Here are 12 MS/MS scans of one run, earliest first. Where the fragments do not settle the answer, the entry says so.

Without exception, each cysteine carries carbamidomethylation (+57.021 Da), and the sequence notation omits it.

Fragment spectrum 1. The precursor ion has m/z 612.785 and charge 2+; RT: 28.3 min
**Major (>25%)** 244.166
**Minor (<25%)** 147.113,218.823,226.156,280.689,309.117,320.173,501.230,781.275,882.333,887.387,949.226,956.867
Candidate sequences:
1) LSHCSHCVPK: probable, 90%
Residues whose order the peaks leave open: L1-H3, C4-C7
Annotated peaks:
147.113,y1
244.166,y2
887.387,y7
882.333,b7
226.156,y2-18
320.173,b3-18

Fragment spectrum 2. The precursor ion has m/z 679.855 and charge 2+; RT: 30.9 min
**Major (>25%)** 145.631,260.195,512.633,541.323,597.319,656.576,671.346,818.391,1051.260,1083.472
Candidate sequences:
1) IRRDEEGNEIK: uncertain, 60%
2) anything else: uncertain, 40%
Annotated peaks:
260.195,y2
818.391,y7
541.323,b4
671.346,precursor-17^2

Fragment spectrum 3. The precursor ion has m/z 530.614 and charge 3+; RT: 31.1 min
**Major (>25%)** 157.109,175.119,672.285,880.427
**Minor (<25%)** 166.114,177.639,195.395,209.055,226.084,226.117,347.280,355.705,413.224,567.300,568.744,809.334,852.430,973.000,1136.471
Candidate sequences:
1) RQQPGPSEHIERR: probable, 90%
Residues whose order the peaks leave open: R1-Q3, P4-G5, P6-E8, H9-E11
Annotated peaks:
175.119,y1
166.114,y2^2
355.705,y5^2
413.224,b3
567.300,b5
880.427,b8
157.109,y1-18
852.430,a8
226.117,internal QP

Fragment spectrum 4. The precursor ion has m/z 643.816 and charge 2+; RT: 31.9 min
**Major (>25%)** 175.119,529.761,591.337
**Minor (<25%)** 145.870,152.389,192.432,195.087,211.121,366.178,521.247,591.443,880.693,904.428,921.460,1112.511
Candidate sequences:
1) LDHGSGEPYRR: probable, 90%
Residues whose order the peaks leave open: L1-D2, G4-E7, P8-R10
Annotated peaks:
175.119,y1
591.337,y4
921.460,y8
529.761,y9^2
366.178,b3
1112.511,b10
904.428,y8-17
521.247,y9-17^2
195.087,internal HG

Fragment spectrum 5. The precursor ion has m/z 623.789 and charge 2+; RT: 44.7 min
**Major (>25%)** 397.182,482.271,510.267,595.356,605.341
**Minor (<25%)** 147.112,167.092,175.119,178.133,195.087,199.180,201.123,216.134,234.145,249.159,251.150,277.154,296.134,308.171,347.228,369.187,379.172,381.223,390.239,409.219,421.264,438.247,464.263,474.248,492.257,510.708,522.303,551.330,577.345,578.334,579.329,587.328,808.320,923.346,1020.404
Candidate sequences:
1) IIPDCNADNSK: probable, 90%
Residues whose order the peaks leave open: C5-N9
Annotated peaks:
147.112,y1
234.145,y2
808.320,y7
923.346,y8
1020.404,y9
510.708,y9^2
216.134,y2-18
199.180,a2

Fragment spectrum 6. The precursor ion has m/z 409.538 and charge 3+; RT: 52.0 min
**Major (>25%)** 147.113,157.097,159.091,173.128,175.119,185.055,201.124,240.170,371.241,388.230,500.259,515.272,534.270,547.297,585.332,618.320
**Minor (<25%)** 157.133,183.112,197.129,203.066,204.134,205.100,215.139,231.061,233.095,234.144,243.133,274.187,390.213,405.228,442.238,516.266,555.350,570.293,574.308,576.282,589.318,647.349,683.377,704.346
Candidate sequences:
1) DDALELQSHAK: probable, 90%
Residues whose order the peaks leave open: A3-E5, S8-A10
Annotated peaks:
147.113,y1
442.238,y4
570.293,y5
683.377,y6
231.061,b2
201.124,y2-17
203.066,a2

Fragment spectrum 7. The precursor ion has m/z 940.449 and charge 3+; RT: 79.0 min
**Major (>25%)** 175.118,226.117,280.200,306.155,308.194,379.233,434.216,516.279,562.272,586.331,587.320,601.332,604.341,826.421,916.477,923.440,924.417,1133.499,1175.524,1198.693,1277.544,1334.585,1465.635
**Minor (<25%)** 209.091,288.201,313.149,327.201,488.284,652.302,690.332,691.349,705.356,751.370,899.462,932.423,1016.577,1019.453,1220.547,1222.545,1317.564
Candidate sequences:
1) QPPPLAPQSPQGGVMGGSNSNQQQQMR: secure, 99%
Residues whose order the peaks leave open: Q1-P2, P3-A6, P7-S9, P10-V14, N21-Q22
Annotated peaks:
175.118,y1
306.155,y2
434.216,y3
562.272,y4
690.332,y5
932.423,y7
1019.453,y8
1133.499,y9
1220.547,y10
1277.544,y11
1334.585,y12
1465.635,y13
226.117,b2
604.341,b6
916.477,b9
1317.564,y12-17
209.091,b2-17
516.279,b5-17
586.331,b6-18
587.320,b6-17
899.462,b9-17
308.194,internal PPL
313.149,internal PQS
379.233,internal PPLA

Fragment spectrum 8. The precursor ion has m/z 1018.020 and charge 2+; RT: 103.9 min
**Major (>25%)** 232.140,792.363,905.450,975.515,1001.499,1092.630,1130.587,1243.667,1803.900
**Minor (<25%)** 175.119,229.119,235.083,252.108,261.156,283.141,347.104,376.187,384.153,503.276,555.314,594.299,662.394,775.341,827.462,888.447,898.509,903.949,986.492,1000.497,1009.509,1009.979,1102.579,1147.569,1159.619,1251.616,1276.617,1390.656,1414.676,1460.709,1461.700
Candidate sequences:
1) VEFLRNELEIPGQYDGR: secure, 99%
Residues whose order the peaks leave open: V1-E2, L4-R5, L8-E9, P11-D15
Annotated peaks:
175.119,y1
232.140,y2
792.363,y7
905.450,y8
1147.569,y10
1276.617,y11
1390.656,y12
903.949,y15^2
229.119,b2
376.187,b3
888.447,b7
1130.587,b9
1243.667,b10
1803.900,b15
775.341,y7-17
1009.509,precursor-17^2
283.141,internal PGQ

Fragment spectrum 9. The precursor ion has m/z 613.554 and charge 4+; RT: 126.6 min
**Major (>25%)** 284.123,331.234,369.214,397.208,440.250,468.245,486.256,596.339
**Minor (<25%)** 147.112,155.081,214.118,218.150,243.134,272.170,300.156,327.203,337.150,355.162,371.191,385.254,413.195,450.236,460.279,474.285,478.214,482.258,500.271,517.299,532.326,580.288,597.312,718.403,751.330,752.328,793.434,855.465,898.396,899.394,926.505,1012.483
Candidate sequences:
1) QFHLAPVMDEEEVAHWFLPR: probable, 90%
Residues whose order the peaks leave open: Q1-H3, L4-A5, P6-V7, M8-V13, P19-R20
Annotated peaks:
272.170,y2
385.254,y3
532.326,y4
718.403,y5
855.465,y6
926.505,y7
413.195,b3
597.312,b5
793.434,b7
580.288,b5-17

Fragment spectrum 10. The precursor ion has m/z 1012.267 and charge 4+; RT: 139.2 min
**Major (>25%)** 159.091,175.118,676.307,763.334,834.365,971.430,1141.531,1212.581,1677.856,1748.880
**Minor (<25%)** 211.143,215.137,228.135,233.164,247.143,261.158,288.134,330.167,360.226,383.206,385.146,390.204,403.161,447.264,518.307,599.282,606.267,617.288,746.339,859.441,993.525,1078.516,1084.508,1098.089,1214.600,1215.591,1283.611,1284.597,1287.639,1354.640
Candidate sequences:
1) LTWSELFVLNAAQCSMPLHVAPLLAAAGLHASPMSADR: probable, 90%
Residues whose order the peaks leave open: L1-T2, W3-E5, L6-M16, P17-V20, P22-L24, P33-D37
Annotated peaks:
175.118,y1
676.307,y6
763.334,y7
834.365,y8
971.430,y9
1084.508,y10
1141.531,y11
1212.581,y12
1283.611,y13
1354.640,y14
1677.856,y17
1748.880,y18
1098.089,y22^2
215.137,b2
617.288,b5
383.206,b3-18
599.282,b5-18
859.441,b7-18
211.143,internal PL
233.164,internal LF-28
247.143,internal FV
261.158,internal LF
288.134,internal TW
360.226,internal LFV
403.161,internal SPMS
447.264,internal PLHV
518.307,internal PLHVA
159.091,Imm-W

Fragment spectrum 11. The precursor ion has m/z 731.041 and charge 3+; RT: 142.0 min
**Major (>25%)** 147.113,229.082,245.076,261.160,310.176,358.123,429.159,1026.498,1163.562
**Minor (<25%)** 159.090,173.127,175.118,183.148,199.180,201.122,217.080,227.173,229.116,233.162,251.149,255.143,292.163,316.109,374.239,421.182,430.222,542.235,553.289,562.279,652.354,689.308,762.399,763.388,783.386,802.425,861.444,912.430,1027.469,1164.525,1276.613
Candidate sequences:
1) [Acetyl]-ADEALFLLLHNEMVSGVYK: secure, 99%
Residues whose order the peaks leave open: A1-D2, L5-F6, N11-M13, S15-V17
Annotated peaks:
147.113,y1
310.176,y2
553.289,y5
652.354,y6
1026.498,y9
1163.562,y10
1276.613,y11
229.082,b2
358.123,b3
429.159,b4
689.308,b6
292.163,y2-18
199.180,internal LL-28
217.080,internal DE-28
227.173,internal LL
233.162,internal LF-28
245.076,internal DE
251.149,internal LH
261.160,internal LF
374.239,internal LFL

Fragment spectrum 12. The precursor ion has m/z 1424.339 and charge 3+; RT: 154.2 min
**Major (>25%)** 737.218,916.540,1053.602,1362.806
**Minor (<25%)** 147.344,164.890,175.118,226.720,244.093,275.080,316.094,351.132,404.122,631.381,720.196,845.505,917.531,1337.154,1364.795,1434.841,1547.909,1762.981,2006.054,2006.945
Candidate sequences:
1) DSMCNEFSQIFQLCQFVMENSQNAPLVHATLETLLR: probable, 90%
Residues whose order the peaks leave open: D1-E6, F7-M18, E19-N20, S21-A24, P25-V27, T30-L31, E32-L35
Annotated peaks:
175.118,y1
631.381,y5
845.505,y7
916.540,y8
1053.602,y9
1362.806,y12
1762.981,y16
2006.054,y18
737.218,b6
316.094,b3-18
720.196,b6-17
244.093,internal NE
275.080,internal CN
404.122,internal CNE

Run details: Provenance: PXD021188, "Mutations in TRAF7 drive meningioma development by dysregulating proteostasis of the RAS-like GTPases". Species: Homo sapiens. The sample: material: primary meningeal cells; extract: tryptic digest, total proteome. The peptides come from proteins digested with trypsin. The mass spectrometer used for acquisition was Q Exactive HF.